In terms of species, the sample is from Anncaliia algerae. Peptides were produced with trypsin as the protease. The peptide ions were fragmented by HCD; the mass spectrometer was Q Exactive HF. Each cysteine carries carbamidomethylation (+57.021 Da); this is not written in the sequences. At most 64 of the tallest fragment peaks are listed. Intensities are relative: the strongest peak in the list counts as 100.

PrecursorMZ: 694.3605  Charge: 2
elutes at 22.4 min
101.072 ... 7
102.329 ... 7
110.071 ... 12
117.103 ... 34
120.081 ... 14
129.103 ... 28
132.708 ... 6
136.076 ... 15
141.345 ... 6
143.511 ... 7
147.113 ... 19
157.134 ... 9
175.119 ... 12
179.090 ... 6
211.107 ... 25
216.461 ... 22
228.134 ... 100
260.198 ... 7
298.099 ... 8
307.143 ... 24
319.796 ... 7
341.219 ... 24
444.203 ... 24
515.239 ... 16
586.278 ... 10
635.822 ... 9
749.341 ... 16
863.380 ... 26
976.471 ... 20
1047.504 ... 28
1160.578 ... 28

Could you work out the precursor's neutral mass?
Multiplying (m/z − 1.00728) by 2 gives a neutral mass of 1386.706 Da.

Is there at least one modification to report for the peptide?
No, there is none to report.

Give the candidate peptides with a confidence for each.
VQLAINYAAHCK
Estimated confidence: 99%
Runners-up: none in contention

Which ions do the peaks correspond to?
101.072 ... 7 Q immonium
102.329 ... 7 ?
110.071 ... 12 H immonium
117.103 ... 34 ?
120.081 ... 14 ?
129.103 ... 28 y1-H2O
132.708 ... 6 ?
136.076 ... 15 Y immonium
141.345 ... 6 ?
143.511 ... 7 ?
147.113 ... 19 y1
157.134 ... 9 ?
175.119 ... 12 ?
179.090 ... 6 ?
211.107 ... 25 b2-NH3
216.461 ... 22 ?
228.134 ... 100 b2
260.198 ... 7 ?
298.099 ... 8 int. HC
307.143 ... 24 y2
319.796 ... 7 ?
341.219 ... 24 b3
444.203 ... 24 y3
515.239 ... 16 y4
586.278 ... 10 y5
635.822 ... 9 ?
749.341 ... 16 y6
863.380 ... 26 y7
976.471 ... 20 y8
1047.504 ... 28 y9
1160.578 ... 28 y10

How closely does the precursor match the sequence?
The theoretical m/z is 694.3612, which gives an error of -1.0 ppm.

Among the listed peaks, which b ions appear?
b2 and b3.

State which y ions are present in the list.
y1, y2, y3, y4, y5, y6, y7, y8, y9 and y10.

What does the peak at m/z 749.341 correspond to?
Peak m/z 749.341 -> y6: the last 6 residues (YAAHCK), charge 1+.